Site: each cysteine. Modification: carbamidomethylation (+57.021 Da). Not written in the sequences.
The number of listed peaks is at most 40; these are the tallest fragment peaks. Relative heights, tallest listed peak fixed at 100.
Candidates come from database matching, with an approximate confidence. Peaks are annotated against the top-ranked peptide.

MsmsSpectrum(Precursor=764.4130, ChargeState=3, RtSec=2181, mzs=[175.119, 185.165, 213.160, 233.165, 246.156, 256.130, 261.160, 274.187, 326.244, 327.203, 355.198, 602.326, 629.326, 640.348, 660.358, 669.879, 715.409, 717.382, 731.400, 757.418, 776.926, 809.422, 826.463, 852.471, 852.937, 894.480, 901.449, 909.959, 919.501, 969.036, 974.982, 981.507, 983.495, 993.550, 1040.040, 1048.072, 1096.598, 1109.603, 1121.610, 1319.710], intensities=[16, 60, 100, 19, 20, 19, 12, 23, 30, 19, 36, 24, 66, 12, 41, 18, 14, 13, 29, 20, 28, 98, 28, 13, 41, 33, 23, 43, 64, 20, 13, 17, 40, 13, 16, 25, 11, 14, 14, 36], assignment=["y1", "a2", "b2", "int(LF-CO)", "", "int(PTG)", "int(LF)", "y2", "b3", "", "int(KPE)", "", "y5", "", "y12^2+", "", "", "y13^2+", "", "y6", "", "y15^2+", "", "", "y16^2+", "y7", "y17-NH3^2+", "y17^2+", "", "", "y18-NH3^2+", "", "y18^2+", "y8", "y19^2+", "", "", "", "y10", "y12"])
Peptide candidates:
1) VLLFNSPSNPTGAVHKPEEVR: 99%
Elemental formula: C102H163N29O31 | Matched intensity: 70% | Bonds covered: 14 of 20 | Taxon: Frankia alni | Precursor neutral mass: 2290.217 Da | Order not fixed by the main ion series: V1-L2, P7-S8, P10-T11, G12-A13, P17-E19

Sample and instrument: The sample material stems from Frankia alni ACN14a. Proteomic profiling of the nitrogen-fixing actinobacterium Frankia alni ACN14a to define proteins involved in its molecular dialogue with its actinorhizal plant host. Experimental condition: strain: ACN14a. Proteolysis: trypsin. Data acquired on Q Exactive.